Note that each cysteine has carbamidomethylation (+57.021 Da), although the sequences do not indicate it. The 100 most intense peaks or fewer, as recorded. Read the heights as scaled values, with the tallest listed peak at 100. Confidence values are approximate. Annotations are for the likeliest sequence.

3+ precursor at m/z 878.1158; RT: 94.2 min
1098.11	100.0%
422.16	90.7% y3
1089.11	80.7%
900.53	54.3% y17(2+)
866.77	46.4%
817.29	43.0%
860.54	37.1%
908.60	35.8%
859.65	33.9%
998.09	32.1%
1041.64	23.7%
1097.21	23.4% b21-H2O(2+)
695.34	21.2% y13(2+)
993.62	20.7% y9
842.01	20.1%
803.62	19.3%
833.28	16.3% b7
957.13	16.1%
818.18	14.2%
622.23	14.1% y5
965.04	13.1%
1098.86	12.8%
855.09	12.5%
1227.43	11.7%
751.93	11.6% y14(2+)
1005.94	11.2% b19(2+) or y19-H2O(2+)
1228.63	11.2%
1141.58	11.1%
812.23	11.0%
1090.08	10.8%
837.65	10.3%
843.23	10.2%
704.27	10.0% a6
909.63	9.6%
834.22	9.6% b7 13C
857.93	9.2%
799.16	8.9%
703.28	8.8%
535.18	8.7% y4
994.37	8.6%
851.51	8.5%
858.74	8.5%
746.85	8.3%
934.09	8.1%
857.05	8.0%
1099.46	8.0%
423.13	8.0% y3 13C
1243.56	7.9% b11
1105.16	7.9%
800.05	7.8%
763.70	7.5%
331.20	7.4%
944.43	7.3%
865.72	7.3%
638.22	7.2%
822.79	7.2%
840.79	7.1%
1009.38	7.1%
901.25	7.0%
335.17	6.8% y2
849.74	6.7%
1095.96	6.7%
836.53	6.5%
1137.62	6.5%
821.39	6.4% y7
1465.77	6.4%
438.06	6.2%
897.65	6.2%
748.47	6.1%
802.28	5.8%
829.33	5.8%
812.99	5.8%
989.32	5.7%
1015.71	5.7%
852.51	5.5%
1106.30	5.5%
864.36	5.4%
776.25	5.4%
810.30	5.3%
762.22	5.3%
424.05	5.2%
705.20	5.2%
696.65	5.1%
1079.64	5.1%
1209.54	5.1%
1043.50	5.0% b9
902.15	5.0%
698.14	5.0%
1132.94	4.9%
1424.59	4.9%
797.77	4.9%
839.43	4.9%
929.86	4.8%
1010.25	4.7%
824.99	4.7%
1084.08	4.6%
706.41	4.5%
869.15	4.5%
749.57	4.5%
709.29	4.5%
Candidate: [Dimethyl]-DVLM[Oxidation]TQTPLSLPVSLGDQASISCR 90%
Monoisotopic mass: 2631.3248 Da; Precursor mass error: +0.3 ppm; Bonds covered: 10 of 23; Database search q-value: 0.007; Precursor neutral mass: 2631.326 Da; Residues the ladder does not order: D1-T7, P8-L9, P12-L15, G16-D17, Q18-A19, C23-R24

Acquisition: Cleaved with trypsin. Instrument = Orbitrap Fusion; fragmentation = CID. Fragments were measured at unit resolution, so match them within 0.5 m/z.